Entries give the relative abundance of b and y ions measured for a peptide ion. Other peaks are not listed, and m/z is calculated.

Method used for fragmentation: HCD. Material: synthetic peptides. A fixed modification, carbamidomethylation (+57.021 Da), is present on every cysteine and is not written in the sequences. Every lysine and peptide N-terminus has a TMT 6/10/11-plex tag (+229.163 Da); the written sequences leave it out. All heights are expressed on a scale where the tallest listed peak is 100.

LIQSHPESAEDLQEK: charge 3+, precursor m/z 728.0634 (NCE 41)
    343.254 : 59 "b_1"
    373.734 : 1 "y_4^2"
    376.276 : 48 "y_1"
    404.748 : 17 "b_5^2"
    453.274 : 2 "b_6^2"
    456.338 : 63 "b_2"
    505.318 : 44 "y_2"
    517.795 : 14 "b_7^2"
    561.311 : 6 "b_8^2"
    584.397 : 100 "b_3"
    596.830 : 2 "b_9^2"
    633.377 : 34 "y_3"
    661.351 : 2 "b_10^2"
    671.429 : 96 "b_4"
    718.865 : 11 "b_11^2"
    746.461 : 33 "y_4"
    808.488 : 37 "b_5"
    861.488 : 19 "y_5"
    990.531 : 11 "y_6"
    1034.583 : 1 "b_7"
    1061.568 : 6 "y_7"
    1148.600 : 14 "y_8"
    1277.642 : 5 "y_9"
    1374.695 : 7 "y_10"

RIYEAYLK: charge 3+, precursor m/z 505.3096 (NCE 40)
    193.639 : 29 "b_1^2"
    245.184 : 2 "y_2^2"
    250.181 : 4 "b_2^2"
    331.713 : 9 "b_3^2"
    376.276 : 100 "y_1"
    386.271 : 12 "b_1"
    396.234 : 55 "b_4^2"
    431.753 : 28 "b_5^2"
    489.360 : 77 "y_2"
    513.284 : 21 "b_6^2"
    569.827 : 5 "b_7^2"
    652.423 : 26 "y_3"
    662.419 : 4 "b_3"
    723.460 : 16 "y_4"
    791.461 : 20 "b_4"
    852.503 : 4 "y_5"
    862.498 : 17 "b_5"
    1015.566 : 3 "y_6"
    1025.562 : 14 "b_6"
    1128.650 : 2 "y_7"
    1138.646 : 4 "b_7"

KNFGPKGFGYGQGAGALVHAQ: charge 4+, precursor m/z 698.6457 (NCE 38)
    147.076 : 14 "y_1"
    218.114 : 12 "y_2"
    294.218 : 7 "b_1^2"
    351.239 : 6 "b_2^2"
    355.172 : 40 "y_3"
    424.773 : 6 "b_3^2"
    453.284 : 8 "b_4^2"
    453.962 : 3 "b_6^3"
    454.241 : 5 "y_4"
    472.969 : 2 "b_7^3"
    521.992 : 7 "b_8^3"
    540.999 : 13 "b_9^3"
    567.325 : 3 "y_5"
    587.428 : 5 "b_1"
    595.354 : 12 "b_10^3"
    614.361 : 12 "b_11^3"
    638.362 : 2 "y_6"
    657.047 : 25 "b_12^3"
    676.054 : 36 "b_13^3"
    680.439 : 5 "b_6^2"
    695.383 : 4 "y_7"
    699.733 : 33 "b_14^3"
    701.471 : 2 "b_2"
    708.950 : 2 "b_7^2"
    718.740 : 100 "b_15^3"
    742.419 : 66 "b_16^3"
    780.114 : 12 "b_17^3"
    782.484 : 5 "b_8^2"
    810.995 : 4 "b_9^2"
    813.137 : 2 "b_18^3"
    823.442 : 3 "y_9"
    848.539 : 1 "b_3"
    892.527 : 4 "b_10^2"
    905.561 : 2 "b_4"
    921.037 : 5 "b_11^2"
    985.067 : 3 "b_12^2"
    1013.578 : 2 "b_13^2"
    1049.096 : 3 "b_14^2"
    1077.607 : 10 "b_15^2"
    1113.125 : 13 "b_16^2"
    1169.667 : 3 "b_17^2"

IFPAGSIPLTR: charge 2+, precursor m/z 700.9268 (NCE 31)
    175.119 : 17 "y_1"
    343.254 : 58 "b_1"
    486.303 : 8 "y_4"
    490.323 : 58 "b_2"
    802.466 : 17 "b_6"
    911.531 : 100 "y_9"
    915.550 : 33 "b_7"
    1058.599 : 92 "y_10"
    1226.735 : 8 "b_10"

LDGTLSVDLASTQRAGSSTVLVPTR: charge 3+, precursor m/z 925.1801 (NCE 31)
    175.119 : 17 "y_1"
    343.254 : 16 "b_1"
    373.219 : 23 "y_3"
    458.281 : 46 "b_2"
    472.288 : 6 "y_4"
    515.303 : 3 "b_3"
    585.372 : 4 "y_5"
    616.350 : 9 "b_4"
    622.359 : 1 "y_12^2"
    684.440 : 3 "y_6"
    686.389 : 3 "y_13^2"
    729.434 : 10 "b_5"
    780.429 : 3 "y_15^2"
    785.488 : 3 "y_7"
    815.947 : 3 "y_16^2"
    816.466 : 9 "b_6"
    843.965 : 7 "b_14^2"
    872.489 : 100 "y_17^2"
    879.483 : 1 "b_15^2"
    930.003 : 4 "y_18^2"
    959.552 : 3 "y_9"
    979.537 : 4 "y_19^2"
    995.026 : 3 "b_18^2"
    1016.573 : 10 "y_10"
    1023.053 : 6 "y_20^2"
    1030.562 : 59 "b_8"
    1045.550 : 7 "b_19^2"
    1079.595 : 9 "y_21^2"
    1087.611 : 14 "y_11"
    1095.084 : 10 "b_20^2"
    1130.119 : 4 "y_22^2"
    1143.646 : 6 "b_9"
    1151.626 : 22 "b_21^2"
    1158.630 : 41 "y_23^2"
    1201.160 : 25 "b_22^2"
    1214.683 : 7 "b_10"
    1216.143 : 19 "y_24^2"
    1300.211 : 9 "b_24^2"
    1301.715 : 9 "b_11"

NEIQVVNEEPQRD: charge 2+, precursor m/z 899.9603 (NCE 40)
    290.146 : 8 "y_2"
    344.213 : 43 "b_1"
    418.204 : 2 "y_3"
    473.256 : 100 "b_2"
    515.257 : 76 "y_4"
    586.340 : 46 "b_3"
    644.300 : 19 "y_5"
    714.398 : 71 "b_4"
    773.342 : 4 "y_6"
    813.467 : 33 "b_5"
    833.442 : 2 "b_12^2"
    887.385 : 7 "y_7"
    912.535 : 13 "b_6"
    986.454 : 10 "y_8"
    1026.578 : 6 "b_7"
    1085.522 : 6 "y_9"
    1155.621 : 7 "b_8"
    1213.581 : 9 "y_10"
    1284.663 : 4 "b_9"
    1326.665 : 7 "y_11"
    1455.707 : 3 "y_12"